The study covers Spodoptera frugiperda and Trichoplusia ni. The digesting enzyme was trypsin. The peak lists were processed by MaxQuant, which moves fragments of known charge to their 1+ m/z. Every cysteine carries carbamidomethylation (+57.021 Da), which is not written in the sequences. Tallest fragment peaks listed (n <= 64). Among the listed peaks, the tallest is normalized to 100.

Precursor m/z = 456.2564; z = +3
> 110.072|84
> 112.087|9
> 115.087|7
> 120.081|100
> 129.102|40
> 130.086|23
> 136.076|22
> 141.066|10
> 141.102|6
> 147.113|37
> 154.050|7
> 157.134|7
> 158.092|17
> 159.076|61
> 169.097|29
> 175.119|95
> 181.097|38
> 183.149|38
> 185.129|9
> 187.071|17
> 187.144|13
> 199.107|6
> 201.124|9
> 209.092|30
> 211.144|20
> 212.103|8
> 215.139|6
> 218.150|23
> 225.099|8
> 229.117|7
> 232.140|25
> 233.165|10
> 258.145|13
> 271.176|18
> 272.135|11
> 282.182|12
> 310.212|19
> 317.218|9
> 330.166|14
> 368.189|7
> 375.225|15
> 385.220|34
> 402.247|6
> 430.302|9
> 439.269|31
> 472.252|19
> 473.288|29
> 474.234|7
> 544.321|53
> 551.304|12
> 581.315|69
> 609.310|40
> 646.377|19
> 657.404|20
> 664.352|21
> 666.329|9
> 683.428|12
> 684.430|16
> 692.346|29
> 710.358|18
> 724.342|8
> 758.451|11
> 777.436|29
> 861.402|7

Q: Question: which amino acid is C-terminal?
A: Arginine, i.e. R.

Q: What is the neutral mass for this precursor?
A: Evaluating 3 × (m/z − 1.00728) gives 1365.747 Da.

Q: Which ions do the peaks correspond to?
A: 110.072: imm(H), 112.087: imm(R-NH3), 158.092: y1-NH3, 175.119: y1, 272.135: y2-NH3, 368.189: b3-NH3, 385.220: b3, 402.247: y3, 472.252: b4, 473.288: y4, 544.321: y5, 581.315: a5, 609.310: b5, 657.404: y6, 692.346: b6-H2O, 710.358: b6, 758.451: y7

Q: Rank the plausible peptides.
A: RLDSHTLAALNR 0.99

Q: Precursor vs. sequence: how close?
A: m/z calculated: 456.2565. Resulting error: -0.2 ppm.

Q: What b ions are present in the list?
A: b3, b4, b5 and b6.

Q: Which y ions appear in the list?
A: y1, y3, y4, y5, y6 and y7.